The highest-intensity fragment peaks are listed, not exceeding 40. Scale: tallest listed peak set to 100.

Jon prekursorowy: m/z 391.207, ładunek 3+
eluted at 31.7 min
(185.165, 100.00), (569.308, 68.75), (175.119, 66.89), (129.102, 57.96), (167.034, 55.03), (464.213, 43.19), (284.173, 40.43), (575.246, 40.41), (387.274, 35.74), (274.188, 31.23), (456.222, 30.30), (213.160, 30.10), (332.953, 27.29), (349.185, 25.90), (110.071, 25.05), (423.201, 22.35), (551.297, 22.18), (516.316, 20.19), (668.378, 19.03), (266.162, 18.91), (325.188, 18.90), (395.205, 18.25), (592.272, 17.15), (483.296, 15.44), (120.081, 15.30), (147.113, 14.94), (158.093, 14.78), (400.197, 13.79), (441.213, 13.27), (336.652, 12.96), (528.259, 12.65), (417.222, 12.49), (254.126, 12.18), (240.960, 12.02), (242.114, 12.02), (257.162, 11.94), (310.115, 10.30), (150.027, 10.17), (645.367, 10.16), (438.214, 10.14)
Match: KLPSGPQDSSR
Est. probability: 0.99
Modifications: none
Calculated monoisotopic mass: 1170.5993 Da
Explained intensity: 24%
Backbone bonds with an ion: 5 of 10
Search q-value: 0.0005
Neutral mass: 1170.599 Da
Order not fixed by the main ion series: K1-G5
Ion assignments:
- 175.119: y1
- 349.185: y3
- 464.213: y4
- 592.272: y5
- 483.296: b5
- 158.093: y1-NH3
- 575.246: y5-NH3
- 336.652: y6-NH3 2+
- 242.114: int PSG

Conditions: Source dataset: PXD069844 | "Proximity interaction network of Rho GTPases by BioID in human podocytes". Sample source (organism): Homo sapiens. Recorded for this sample: material: immortalized podocytes, streptavidin pulldown; treatment: BioID bait Rac1; genotype: nucleotide-free mutant. enzyme=trypsin. The mass spectrometer was Orbitrap Fusion.